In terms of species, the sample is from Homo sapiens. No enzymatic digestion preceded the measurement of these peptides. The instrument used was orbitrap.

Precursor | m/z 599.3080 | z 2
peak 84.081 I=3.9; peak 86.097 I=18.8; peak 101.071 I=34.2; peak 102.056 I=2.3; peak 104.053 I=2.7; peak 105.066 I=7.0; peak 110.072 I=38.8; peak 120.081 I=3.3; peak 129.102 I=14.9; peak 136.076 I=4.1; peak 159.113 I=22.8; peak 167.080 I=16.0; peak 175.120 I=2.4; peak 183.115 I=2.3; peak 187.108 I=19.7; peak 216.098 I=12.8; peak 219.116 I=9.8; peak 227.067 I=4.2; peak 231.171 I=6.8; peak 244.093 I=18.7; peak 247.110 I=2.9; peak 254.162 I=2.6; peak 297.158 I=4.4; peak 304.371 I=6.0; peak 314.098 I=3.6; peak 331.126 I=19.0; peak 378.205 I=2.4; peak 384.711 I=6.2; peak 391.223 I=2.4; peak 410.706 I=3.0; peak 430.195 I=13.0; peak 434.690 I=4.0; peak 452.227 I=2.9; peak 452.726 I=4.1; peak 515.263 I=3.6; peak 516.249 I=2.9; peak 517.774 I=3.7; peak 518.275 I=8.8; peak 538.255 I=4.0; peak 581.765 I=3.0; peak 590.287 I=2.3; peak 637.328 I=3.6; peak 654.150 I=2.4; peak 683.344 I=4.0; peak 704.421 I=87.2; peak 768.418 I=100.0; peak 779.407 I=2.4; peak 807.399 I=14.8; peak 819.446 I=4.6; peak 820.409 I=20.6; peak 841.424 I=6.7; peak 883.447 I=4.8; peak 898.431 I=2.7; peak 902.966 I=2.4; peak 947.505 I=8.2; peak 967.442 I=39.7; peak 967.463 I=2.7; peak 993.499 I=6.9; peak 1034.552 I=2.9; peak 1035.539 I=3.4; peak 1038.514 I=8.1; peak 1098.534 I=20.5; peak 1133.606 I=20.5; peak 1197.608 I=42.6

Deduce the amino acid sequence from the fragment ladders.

Charge 2+ and m/z 599.3080 put the neutral mass of the precursor at 1196.601 Da.

y series | from C-terminus | start H2O + H+ (19.018):
y2 231.171: +212.153 = a gap that could be L/I + V
y3 378.205: +147.034 = M(+15.99)
y4 515.263: +137.058 = H
y6 768.418: +253.155 = a gap that could be P + R
y7 883.447: +115.029 = D
y9 1098.534: +215.087 = a gap that could be N + T, or Q + S
Going from the last y ion to the whole peptide (MH+): 99.07 = V

The b-ion series, read from the N-terminus, with a start of 1.007 (one proton):
b2 187.108: +186.101 = a gap that could be S + V
b4 430.195: +243.087 = a gap that could be D + Q, or E + N, or G + W
b6 683.344: +253.149 = a gap that could be P + R
b7 820.409: +137.065 = H
b8 967.442: +147.033 = M(+15.99)
(MH+ - H2O) less the final b ion: 212.16 = a gap that could be L/I + V

Between the cleavages of b 187.108 and y 1098.534, by the precursor mass: 87.03 = S
Between the cleavages of b 187.108 and y 883.447, by the precursor mass: 128.06 = Q

So far the sequence reads VSQD[253.149 Da]HM[+15.9949][212.153 Da], with masses in place of the unread parts.

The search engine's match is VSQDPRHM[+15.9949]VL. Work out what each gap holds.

Gap 253.149 -> PR (253.154)
Gap 212.153 -> VL (212.152)
Calculated mass 1196.597 Da; observed 1196.601 Da.

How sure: almost certain, 99%
Peaks accounted for:
L/I immonium: 86.10
Q immonium: 101.07
M immonium: 104.05
H immonium: 110.07
a2: 159.11
b2: 187.11
internal SQ: 216.10
internal M[+15.9949]V-28: 219.12
y2: 231.17
internal QD: 244.09
internal M[+15.9949]V: 247.11
internal PR: 254.16
b3-18: 297.16
internal SQD: 331.13
y3: 378.21
y6^2: 384.71
internal PRH: 391.22
b7^2: 410.71
b4: 430.20
y4: 515.26
internal PRHM[+15.9949]: 538.26
internal PRHM[+15.9949]V: 637.33
b6: 683.34
y6-64: 704.42
y6: 768.42
y7-64: 819.45
b7: 820.41
y7: 883.45
y8-64: 947.51
b8: 967.44
y8-18: 993.50
y9: 1098.53
precursor: 1197.61